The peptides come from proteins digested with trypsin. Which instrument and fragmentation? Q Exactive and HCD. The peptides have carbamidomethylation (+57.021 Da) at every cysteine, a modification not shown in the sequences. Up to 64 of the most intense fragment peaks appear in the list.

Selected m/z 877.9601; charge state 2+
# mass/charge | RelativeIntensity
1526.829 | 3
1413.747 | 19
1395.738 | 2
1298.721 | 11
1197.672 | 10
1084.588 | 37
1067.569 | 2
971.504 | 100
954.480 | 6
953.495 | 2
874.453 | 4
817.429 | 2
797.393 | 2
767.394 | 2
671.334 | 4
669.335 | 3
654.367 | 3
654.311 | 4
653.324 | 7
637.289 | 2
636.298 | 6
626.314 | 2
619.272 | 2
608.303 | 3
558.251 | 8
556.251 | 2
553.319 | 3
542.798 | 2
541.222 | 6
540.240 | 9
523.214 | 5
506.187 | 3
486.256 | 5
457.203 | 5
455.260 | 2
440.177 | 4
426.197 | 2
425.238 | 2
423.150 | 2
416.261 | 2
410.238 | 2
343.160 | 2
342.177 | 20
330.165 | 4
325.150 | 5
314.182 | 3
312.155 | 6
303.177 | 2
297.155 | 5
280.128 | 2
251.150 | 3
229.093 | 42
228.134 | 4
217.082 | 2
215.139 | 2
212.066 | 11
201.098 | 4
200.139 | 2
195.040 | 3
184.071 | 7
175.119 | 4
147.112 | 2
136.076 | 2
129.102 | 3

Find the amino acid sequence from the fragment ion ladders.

Precursor: m/z 877.9601; charge: 2+; neutral mass: 1753.906 Da.

The y-ion series, read from the C-terminus, with a start of 19.018 (water plus a proton):
y1 175.119: +156.101 = R
y2 303.177: +128.058 = Q
y3 416.261: +113.084 = L/I
y4 553.319: +137.058 = H
y5 654.367: +101.048 = T
y6 817.429: +163.062 = Y
y7 874.453: +57.024 = G
y8 971.504: +97.051 = P
y9 1084.588: +113.084 = L/I
y10 1197.672: +113.084 = L/I
y11 1298.721: +101.049 = T
y12 1413.747: +115.026 = D
y13 1526.829: +113.082 = L/I
Spacing between the final y ion and MH+: 228.08 = possibly M + P, or N + N

b ions in order from the N-terminus, measured from a proton (1.007):
b2 229.093: +228.086 = possibly M + P, or N + N
b3 342.177: +113.084 = L/I
b4 457.203: +115.026 = D
b5 558.251: +101.048 = T
b6 671.334: +113.083 = L/I

Partial sequence: <228.086>LDTLLPGYTHLQR. Mass does not tell L from I, so L stands for either.

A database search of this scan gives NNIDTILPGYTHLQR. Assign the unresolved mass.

228.086: NN, 228.086 by calculation
The whole peptide comes to 1753.911 Da, against 1753.906 measured.

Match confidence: 0.99
Peaks accounted for: 136.076: Y immonium, 175.119: y1, 200.139: internal NI-CO, 201.098: a2, 212.066: b2-NH3, 215.139: internal TI, 217.082: internal DT, 228.134: internal NI, 229.093: b2, 251.150: internal HL, 303.177: y2, 312.155: internal IDT-H2O, 314.182: a3, 325.150: b3-NH3, 330.165: internal IDT, 342.177: b3, 343.160: internal NID, 416.261: y3, 440.177: b4-NH3, 457.203: b4, 486.256: y8 2+, 540.240: b5-H2O, 541.222: b5-NH3, 542.798: y9 2+, 553.319: y4, 556.251: internal PGYTH, 558.251: b5, 653.324: b6-H2O, 654.311: b6-NH3, 654.367: y5, 669.335: internal PGYTHL, 671.334: b6, 767.394: b7-NH3, 817.429: y6, 874.453: y7, 953.495: y8-H2O, 954.480: y8-NH3, 971.504: y8, 1067.569: y9-NH3, 1084.588: y9, 1197.672: y10, 1298.721: y11, 1395.738: y12-H2O, 1413.747: y12, 1526.829: y13